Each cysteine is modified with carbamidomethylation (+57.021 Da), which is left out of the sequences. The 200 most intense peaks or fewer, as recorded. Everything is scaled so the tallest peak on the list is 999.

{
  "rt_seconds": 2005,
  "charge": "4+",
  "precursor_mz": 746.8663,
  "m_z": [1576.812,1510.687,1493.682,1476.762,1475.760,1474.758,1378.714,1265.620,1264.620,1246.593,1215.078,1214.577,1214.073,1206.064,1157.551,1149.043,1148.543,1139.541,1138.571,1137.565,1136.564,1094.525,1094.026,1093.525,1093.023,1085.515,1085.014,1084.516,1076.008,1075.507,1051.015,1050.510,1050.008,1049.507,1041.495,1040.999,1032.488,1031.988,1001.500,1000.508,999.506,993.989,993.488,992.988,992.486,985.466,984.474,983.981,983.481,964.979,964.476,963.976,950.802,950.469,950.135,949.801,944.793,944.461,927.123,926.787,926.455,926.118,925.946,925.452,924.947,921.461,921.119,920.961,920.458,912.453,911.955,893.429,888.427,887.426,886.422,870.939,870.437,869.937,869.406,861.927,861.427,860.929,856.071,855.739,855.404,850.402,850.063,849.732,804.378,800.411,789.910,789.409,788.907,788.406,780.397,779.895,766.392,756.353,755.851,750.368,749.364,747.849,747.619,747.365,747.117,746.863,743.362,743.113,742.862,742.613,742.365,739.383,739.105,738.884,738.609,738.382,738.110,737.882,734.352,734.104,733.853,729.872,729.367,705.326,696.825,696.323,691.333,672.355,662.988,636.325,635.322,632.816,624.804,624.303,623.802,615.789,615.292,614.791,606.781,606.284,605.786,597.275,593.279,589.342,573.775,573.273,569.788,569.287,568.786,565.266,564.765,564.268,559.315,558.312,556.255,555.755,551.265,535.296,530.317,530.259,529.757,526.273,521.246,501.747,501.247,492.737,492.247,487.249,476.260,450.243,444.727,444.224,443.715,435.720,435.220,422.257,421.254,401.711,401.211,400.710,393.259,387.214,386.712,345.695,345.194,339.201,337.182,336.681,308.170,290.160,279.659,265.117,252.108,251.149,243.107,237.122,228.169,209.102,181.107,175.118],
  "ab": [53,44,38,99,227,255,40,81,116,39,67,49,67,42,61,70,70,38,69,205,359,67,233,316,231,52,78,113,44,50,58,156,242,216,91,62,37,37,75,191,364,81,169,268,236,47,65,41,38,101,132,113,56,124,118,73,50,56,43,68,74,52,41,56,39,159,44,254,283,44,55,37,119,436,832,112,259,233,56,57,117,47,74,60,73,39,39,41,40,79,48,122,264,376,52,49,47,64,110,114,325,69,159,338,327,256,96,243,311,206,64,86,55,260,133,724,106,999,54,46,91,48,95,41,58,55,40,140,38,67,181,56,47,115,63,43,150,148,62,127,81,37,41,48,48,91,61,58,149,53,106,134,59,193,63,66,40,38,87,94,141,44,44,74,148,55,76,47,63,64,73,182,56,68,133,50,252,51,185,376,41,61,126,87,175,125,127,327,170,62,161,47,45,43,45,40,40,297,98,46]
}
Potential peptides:
- HAVIHNQSNGSTYTPLQHIHNGQGAFR: 0.99
Chemical formula: C129H194N44O39; Measured neutral mass: 2983.436 Da
Identified fragments:
* 737.882 = y13^2+
* 886.422 = y8
* 738.382 = y13^2+ 13C
* 887.426 = y8 13C
* 400.710 = b7^2+
* 788.406 = y14^2+
* 999.506 = y9
* 1136.564 = y10
* 747.365 = precursor^4+ 13C2
* 336.681 = b6^2+
* 747.117 = precursor^4+ 13C
* 749.364 = y7
* 1093.525 = y20^2+ 13C
* 742.862 = precursor-NH3^4+ 13C
* 209.102 = b2
* 920.458 = y16^2+
* 992.988 = y18^2+ 13C
* 788.907 = y14^2+ 13C
* 738.884 = y13^2+ 13C2
* 870.437 = y15^2+ 13C
* 746.863 = precursor^4+
* 1474.758 = y13
* 920.961 = y16^2+ 13C
* 421.254 = b4
* 743.113 = precursor-NH3^4+ 13C2
* 1050.008 = y19^2+ 13C
* 992.486 = y18^2+
* 1094.026 = y20^2+ 13C2
* 869.937 = y15^2+
* 1093.023 = y20^2+
* 1475.760 = y13 13C
* 1049.507 = y19^2+
* 742.613 = precursor-NH3^4+
* 1137.565 = y10 13C
* 558.312 = b5
* 1000.508 = y9 13C
* 401.211 = b7^2+ 13C
* 444.224 = b8^2+
* 635.322 = y6
* 308.170 = b3
* 993.488 = y18^2+ 13C2
* 279.659 = b5^2+
* 747.619 = precursor^4+ 13C3
* 921.461 = y16^2+ 13C2
* 1050.510 = y19^2+ 13C2
* 615.292 = b12-H2O^2+ 13C
* 568.786 = y10^2+
* 501.247 = b9^2+
* 614.791 = b12-H2O^2+
* 529.757 = b10^2+
* 672.355 = b6
* 564.268 = b11-H2O^2+
* 435.220 = b8-H2O^2+
* 964.476 = y17^2+ 13C
* 337.182 = b6^2+ 13C
* 339.201 = internal PLQ
* 950.469 = y26^3+ 13C2
* 789.409 = y14^2+ 13C2
* 888.427 = y8 13C2
* 950.135 = y26^3+ 13C
* 861.427 = y15-NH3^2+
* 1264.620 = y11
* 624.303 = y11-NH3^2+
* 750.368 = y7 13C
* 963.976 = y17^2+
* 1084.516 = y20-NH3^2+
* 870.939 = y15^2+ 13C2
* 755.851 = b14^2+
* 564.765 = b11-H2O^2+ 13C
* 964.979 = y17^2+ 13C2
* 1476.762 = y13 13C2
* 181.107 = a2
* 743.362 = precursor-NH3^4+ 13C3
* 729.367 = y13-NH3^2+
* 530.259 = b10^2+ 13C
* 573.273 = b11^2+
* 530.317 = a5
* 739.383 = y13^2+ 13C3
* 993.989 = y18^2+ 13C3
* 1265.620 = y11 13C
* 800.411 = b7
* 1085.014 = y20-NH3^2+ 13C
* 501.747 = b9^2+ 13C
* 856.071 = y23^3+ 13C2
* 926.455 = y25^3+ 13C
* 949.801 = y26^3+
* 855.404 = y23^3+
* 444.727 = b8^2+ 13C
* 1148.543 = y21-NH3^2+
* 1149.043 = y21-NH3^2+ 13C
* 1138.571 = y10 13C2
* 926.787 = y25^3+ 13C2
* 435.720 = b8-H2O^2+ 13C
* 636.325 = y6 13C
* 1214.073 = y22^2+
* 1215.078 = y22^2+ 13C2
* 1094.525 = y20^2+ 13C3
* 450.243 = y4
* 742.365 = precursor-H2O^4+
* 756.353 = b14^2+ 13C
* 623.802 = b12^2+
* 476.260 = internal PLQH
* 290.160 = b3-H2O
* 569.788 = y10^2+ 13C2
* 855.739 = y23^3+ 13C
* 559.315 = b5 13C
* 569.287 = y10^2+ 13C
* 696.825 = b13-H2O^2+ 13C
* 1051.015 = y19^2+ 13C3
* 861.927 = y15-NH3^2+ 13C
* 925.452 = b17^2+ 13C
* 632.816 = y11^2+
* 950.802 = y26^3+ 13C3
* 443.715 = y8^2+
* 911.955 = y16-NH3^2+
* 696.323 = b13-H2O^2+
* 492.737 = b9-NH3^2+
* 565.266 = b11-H2O^2+ 13C2
* 926.118 = y25^3+
* 780.397 = y14-NH3^2+ 13C
* 1085.515 = y20-NH3^2+ 13C2
* 401.711 = b7^2+ 13C2
* 422.257 = b4 13C
* 1214.577 = y22^2+ 13C
* 779.895 = y14-NH3^2+
* 729.872 = y13-NH3^2+ 13C
* 589.342 = internal PLQHI
* 573.775 = b11^2+ 13C
* 789.910 = y14^2+ 13C3
* 624.804 = y11-NH3^2+ 13C
* 265.117 = internal TY
* 175.118 = y1
* 243.107 = internal NQ
* 252.108 = internal HN
* 912.453 = y16-NH3^2+ 13C
* 521.246 = b10-NH3^2+
* 1510.687 = b14
* 251.149 = internal IH
* 927.123 = y25^3+ 13C3
* 615.789 = b12-H2O^2+ 13C2
* 925.946 = b17^2+ 13C2
* 705.326 = b13^2+
* 393.259 = a4
* 804.378 = b15^2+
* 237.122 = internal TY-CO
* 1246.593 = b12
* 924.947 = b17^2+
* 983.481 = b9-H2O

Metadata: Peptides were produced with trypsin as the protease. Instrument: Orbitrap Fusion Lumos, HCD.